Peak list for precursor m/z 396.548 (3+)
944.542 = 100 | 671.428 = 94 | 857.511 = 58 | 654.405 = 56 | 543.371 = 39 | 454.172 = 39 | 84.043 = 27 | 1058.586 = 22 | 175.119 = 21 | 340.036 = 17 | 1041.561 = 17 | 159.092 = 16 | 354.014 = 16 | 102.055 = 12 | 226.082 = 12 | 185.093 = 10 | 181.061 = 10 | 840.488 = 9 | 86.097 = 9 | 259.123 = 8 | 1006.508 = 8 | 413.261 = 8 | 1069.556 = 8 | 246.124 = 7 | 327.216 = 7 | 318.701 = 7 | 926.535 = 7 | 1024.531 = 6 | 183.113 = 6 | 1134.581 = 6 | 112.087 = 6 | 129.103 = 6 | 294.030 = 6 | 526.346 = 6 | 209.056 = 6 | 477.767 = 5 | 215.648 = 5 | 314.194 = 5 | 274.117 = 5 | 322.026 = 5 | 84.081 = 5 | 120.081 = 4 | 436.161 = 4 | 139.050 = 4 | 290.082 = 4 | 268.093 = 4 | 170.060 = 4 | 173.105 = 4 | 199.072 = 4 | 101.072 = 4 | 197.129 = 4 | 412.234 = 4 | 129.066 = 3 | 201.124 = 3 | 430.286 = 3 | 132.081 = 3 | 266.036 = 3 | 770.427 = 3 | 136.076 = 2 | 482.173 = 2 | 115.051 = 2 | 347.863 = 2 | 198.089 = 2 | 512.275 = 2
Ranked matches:
- ENSWQIVRR, probability 0.99
Monoisotopic mass: 1186.6207 Da
Explained intensity: 66%
Backbone bonds with an ion: 7 of 8
From protein: PX domain-containing protein kinase-like protein (PXK, Q7Z7A4)
Protein positions: 47-55
Organism: Homo sapiens
Precursor neutral mass: 1186.622 Da
Order not fixed by the main ion series: V7-R8
Peak identities:
944.542 = 100 <y7> | 671.428 = 94 <y5> | 857.511 = 58 <y6> | 654.405 = 56 <y5-17> | 543.371 = 39 <y4> | 454.172 = 39 <unassigned> | 84.043 = 27 <unassigned> | 1058.586 = 22 <y8> | 175.119 = 21 <y1> | 340.036 = 17 <unassigned> | 1041.561 = 17 <y8-17> | 159.092 = 16 <imm. W> | 354.014 = 16 <unassigned> | 102.055 = 12 <a1> | 226.082 = 12 <b2-18> | 185.093 = 10 <unassigned> | 181.061 = 10 <unassigned> | 840.488 = 9 <y6-17> | 86.097 = 9 <imm. L/I> | 259.123 = 8 <unassigned> | 1006.508 = 8 <unassigned> | 413.261 = 8 <y3-17> | 1069.556 = 8 <unassigned> | 246.124 = 7 <SW-28 internal> | 327.216 = 7 <unassigned> | 318.701 = 7 <unassigned> | 926.535 = 7 <y7-18> | 1024.531 = 6 <unassigned> | 183.113 = 6 <unassigned> | 1134.581 = 6 <unassigned> | 112.087 = 6 <imm. R-17> | 129.103 = 6 <unassigned> | 294.030 = 6 <unassigned> | 526.346 = 6 <y4-17> | 209.056 = 6 <unassigned> | 477.767 = 5 <unassigned> | 215.648 = 5 <y3(2+)> | 314.194 = 5 <y2-17> | 274.117 = 5 <SW internal> | 322.026 = 5 <unassigned> | 84.081 = 5 <unassigned> | 120.081 = 4 <unassigned> | 436.161 = 4 <unassigned> | 139.050 = 4 <unassigned> | 290.082 = 4 <unassigned> | 268.093 = 4 <unassigned> | 170.060 = 4 <unassigned> | 173.105 = 4 <unassigned> | 199.072 = 4 <unassigned> | 101.072 = 4 <imm. Q> | 197.129 = 4 <unassigned> | 412.234 = 4 <unassigned> | 129.066 = 3 <unassigned> | 201.124 = 3 <unassigned> | 430.286 = 3 <y3> | 132.081 = 3 <unassigned> | 266.036 = 3 <unassigned> | 770.427 = 3 <unassigned> | 136.076 = 2 <unassigned> | 482.173 = 2 <unassigned> | 115.051 = 2 <unassigned> | 347.863 = 2 <unassigned> | 198.089 = 2 <unassigned> | 512.275 = 2 <unassigned>

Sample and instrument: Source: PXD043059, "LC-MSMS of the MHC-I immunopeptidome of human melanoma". The sample analysed here came from Homo sapiens. Sample conditions: extract: MHC class I immunoprecipitated peptides. The peptides went into the measurement without being digested by a protease. Mass spectrometer used: orbitrap.